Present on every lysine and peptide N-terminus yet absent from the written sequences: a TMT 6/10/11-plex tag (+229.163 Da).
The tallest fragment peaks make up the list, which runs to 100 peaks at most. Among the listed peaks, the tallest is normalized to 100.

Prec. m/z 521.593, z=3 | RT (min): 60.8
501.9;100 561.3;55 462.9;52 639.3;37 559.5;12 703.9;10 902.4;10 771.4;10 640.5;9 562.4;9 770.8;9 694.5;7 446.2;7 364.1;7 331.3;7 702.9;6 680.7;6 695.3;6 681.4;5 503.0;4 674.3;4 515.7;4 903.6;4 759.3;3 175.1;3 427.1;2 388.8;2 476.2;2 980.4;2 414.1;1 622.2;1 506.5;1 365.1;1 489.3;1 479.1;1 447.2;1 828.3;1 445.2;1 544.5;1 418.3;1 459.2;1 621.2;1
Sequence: SEDLLDYGPFR plus a sodium ion in place of a proton (+21.982 Da), site not determined [high]
From protein: Dolichyl-diphosphooligosaccharide--protein glycosyltransferase subunit 1 (RPN1, P04843)
Taxon: Homo sapiens
Precursor neutral mass: 1561.757 Da
Interpreted peaks:
175.1	y(1)
446.2	b(2)
447.2	b(2)+i
462.9	b(6)(2+)
501.9	y(8)(2+)
515.7	prec-H2O(3+)
559.5	y(9)(2+)
561.3	b(3)
562.4	b(3)+i
639.3	y(5)
674.3	b(4)
695.3	b(10)(2+)
759.3	y(6)-NH3

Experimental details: Origin (species): Homo sapiens. Experimental condition: material: nuclear lysate; extract: streptavidin enrichment of biotin-tagged chromatin proteins. For digestion, trypsin was used. Instrument: LTQ Orbitrap (fragmentation by CID). Fragment m/z values are accurate only to about 0.5.